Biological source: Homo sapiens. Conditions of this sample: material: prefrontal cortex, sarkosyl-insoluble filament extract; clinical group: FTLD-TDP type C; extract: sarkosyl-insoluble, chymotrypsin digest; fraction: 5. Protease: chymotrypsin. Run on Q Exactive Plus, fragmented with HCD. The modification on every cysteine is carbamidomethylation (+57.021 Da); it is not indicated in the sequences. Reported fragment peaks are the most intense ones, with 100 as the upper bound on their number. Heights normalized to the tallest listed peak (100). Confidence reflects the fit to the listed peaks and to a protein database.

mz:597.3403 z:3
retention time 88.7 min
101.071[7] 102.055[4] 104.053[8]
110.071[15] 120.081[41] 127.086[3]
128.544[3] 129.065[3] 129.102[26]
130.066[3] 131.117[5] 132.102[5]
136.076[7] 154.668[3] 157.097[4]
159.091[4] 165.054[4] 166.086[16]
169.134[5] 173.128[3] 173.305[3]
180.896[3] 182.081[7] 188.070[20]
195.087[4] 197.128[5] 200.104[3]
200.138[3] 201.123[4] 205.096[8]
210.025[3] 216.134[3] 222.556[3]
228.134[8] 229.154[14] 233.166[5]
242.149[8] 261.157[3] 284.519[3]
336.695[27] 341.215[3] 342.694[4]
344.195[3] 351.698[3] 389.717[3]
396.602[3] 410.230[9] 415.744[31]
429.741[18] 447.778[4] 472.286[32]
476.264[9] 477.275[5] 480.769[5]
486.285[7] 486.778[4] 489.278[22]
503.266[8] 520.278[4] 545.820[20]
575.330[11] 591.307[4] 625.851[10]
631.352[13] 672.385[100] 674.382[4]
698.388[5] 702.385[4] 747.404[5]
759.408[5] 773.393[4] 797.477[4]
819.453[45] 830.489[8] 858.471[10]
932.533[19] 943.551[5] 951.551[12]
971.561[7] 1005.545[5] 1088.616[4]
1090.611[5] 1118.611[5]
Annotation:
int. AG-CO	101.07
Imm-M	104.05
Imm-F	120.08
int. AG	129.07
int. GV-CO	129.10
y1	132.10
int. GV	157.10
int. PV-CO	169.13
int. PV	197.13
int. AK	200.14
int. AGV	228.13
int. IF-CO	233.17
int. IF	261.16
y6²⁺	336.70
int. AGVI	341.22
b7-H2O²⁺	342.69
int. FPV	344.20
b7²⁺	351.70
y7²⁺	410.23
b9²⁺	429.74
y4	476.26
b10-H2O²⁺	477.28
b10²⁺	486.29
y5	575.33
b6	631.35
y6	672.39
b7	702.39
b8	759.41
y7	819.45
b9	858.47
y8	932.53
b10	971.56
y10	1088.62
b11	1118.61
Candidate peptides:
1. TSRSAKAGVIFPVGRML [almost certain, 99%]
Modifications: none; Mass error: -2.3 ppm; Explained intensity: 54%; Species: Homo sapiens; Neutral mass: 1788.999 Da; Peptide ends: one end was not made by the enzyme; Order not shown by the fragments: T1-K6, G14-M16